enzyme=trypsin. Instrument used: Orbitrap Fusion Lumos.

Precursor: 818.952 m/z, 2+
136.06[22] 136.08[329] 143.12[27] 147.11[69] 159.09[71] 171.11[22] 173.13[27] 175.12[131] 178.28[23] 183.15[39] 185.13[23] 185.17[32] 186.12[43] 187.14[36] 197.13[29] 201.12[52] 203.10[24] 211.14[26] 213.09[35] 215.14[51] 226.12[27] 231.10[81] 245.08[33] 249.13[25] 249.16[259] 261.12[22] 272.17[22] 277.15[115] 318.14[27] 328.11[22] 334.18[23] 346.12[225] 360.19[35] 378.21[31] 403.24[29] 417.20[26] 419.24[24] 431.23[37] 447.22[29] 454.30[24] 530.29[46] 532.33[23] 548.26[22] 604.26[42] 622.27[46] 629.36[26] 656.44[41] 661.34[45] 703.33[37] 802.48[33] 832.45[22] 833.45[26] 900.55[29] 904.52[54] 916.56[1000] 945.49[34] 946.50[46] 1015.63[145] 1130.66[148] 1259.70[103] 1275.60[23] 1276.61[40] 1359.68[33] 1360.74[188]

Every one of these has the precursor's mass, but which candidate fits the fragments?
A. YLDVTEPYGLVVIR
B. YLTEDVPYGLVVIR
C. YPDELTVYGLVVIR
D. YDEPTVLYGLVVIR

Answer: B
Matches (b and y ions) = 5 for A, 10 for B, 3 for C and 2 for D.

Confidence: 99%
Assignments: 916.56 is y8, 136.08 is immonium Y, 249.16 is a2, 346.12 is TED internal, 1360.74 is y12, 1130.66 is y10, 1015.63 is y9, 175.12 is y1, 277.15 is b2, 1259.70 is y11, 231.10 is TE internal, 215.14 is LT internal, 622.27 is b5, 530.29 is PYGLV internal, 604.26 is b5-H2O, 656.44 is y6, 431.23 is PYGL internal, 703.33 is b6-H2O, 187.14 is LT-CO internal, 360.19 is b3-H2O, 213.09 is TE-H2O internal, 802.48 is y7-NH3, 245.08 is ED internal, 378.21 is b3, 197.13 is VP internal, 143.12 is GL-CO internal, 318.14 is PYG internal, 629.36 is PYGLVV internal, 203.10 is TE-CO internal, 334.18 is YGL internal, 171.11 is GL internal, 328.11 is TED-H2O internal, 261.12 is PY internal